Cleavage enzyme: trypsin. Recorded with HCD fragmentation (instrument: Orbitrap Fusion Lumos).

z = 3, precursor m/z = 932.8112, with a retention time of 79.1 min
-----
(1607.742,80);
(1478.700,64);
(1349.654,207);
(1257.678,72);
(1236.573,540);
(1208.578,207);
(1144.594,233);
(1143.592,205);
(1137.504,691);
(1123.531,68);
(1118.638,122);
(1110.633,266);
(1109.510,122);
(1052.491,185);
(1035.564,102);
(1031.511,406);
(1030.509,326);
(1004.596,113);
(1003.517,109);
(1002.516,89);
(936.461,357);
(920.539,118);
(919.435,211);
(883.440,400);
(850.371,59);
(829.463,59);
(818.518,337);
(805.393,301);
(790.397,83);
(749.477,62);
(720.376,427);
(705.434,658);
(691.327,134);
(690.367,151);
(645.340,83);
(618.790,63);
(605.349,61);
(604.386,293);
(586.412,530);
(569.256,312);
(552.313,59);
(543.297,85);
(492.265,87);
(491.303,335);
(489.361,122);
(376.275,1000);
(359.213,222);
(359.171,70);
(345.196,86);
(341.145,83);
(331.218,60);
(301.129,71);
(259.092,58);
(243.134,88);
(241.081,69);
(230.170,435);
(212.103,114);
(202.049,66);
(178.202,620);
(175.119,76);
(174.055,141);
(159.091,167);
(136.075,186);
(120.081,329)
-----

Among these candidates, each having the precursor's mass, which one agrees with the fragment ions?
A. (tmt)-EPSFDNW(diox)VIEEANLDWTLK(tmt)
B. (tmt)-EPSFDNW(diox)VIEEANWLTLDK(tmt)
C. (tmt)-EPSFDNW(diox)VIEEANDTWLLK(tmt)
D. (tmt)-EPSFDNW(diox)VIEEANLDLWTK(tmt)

B, (tmt)-EPSFDNW(diox)VIEEANWLTLDK(tmt). Count the b and y ions that match: 14 for A, 17 for B, 14 for C and 13 for D.

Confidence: 0.90
Peak annotations: 376.275 [y1]; 491.303 [y2]; 604.386 [y3]; 705.434 [y4]; 818.518 [y5]; 1004.596 [y6]; 1118.638 [y7]; 359.213 [b1]; 543.297 [b3]; 690.367 [b4]; 805.393 [b5]; 919.435 [b6]; 1137.504 [b7]; 1236.573 [b8]; 1349.654 [b9]; 1478.700 [b10]; 1607.742 [b11]; 331.218 [a1]; 1109.510 [a7]; 1208.578 [a8]; 241.081 [int EE-H2O]; 243.134 [int IE]; 259.092 [int EE]; 301.129 [int NW]; 120.081 [Imm-F]; 159.091 [Imm-W]; 230.170 [cleaved tag]